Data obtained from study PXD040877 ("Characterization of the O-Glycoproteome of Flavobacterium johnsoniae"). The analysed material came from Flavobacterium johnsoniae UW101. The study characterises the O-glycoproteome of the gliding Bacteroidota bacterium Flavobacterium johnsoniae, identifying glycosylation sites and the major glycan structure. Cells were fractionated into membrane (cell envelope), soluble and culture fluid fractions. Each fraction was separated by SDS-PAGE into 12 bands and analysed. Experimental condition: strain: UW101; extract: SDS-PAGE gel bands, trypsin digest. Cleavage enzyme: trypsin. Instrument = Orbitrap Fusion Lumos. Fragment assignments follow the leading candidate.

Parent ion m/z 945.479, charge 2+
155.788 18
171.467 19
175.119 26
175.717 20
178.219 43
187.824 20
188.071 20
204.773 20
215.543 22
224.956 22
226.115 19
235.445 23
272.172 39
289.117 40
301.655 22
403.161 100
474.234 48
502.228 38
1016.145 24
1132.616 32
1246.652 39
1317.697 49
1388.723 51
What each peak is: 175.12 is y1+ +R | 272.17 is y2+ +P | 1132.62 is y11+ | 1246.65 is y12+ +N | 1317.70 is y13+ +A | 1388.72 is y14+ +A | 289.12 is b2+ +(+26)-FD | 403.16 is b3+ +N | 502.23 is b4+ +V | 474.23 is a4+
Best hit: (+26)-FDNVAANSTNGLFVAAPR
Conf.: 40%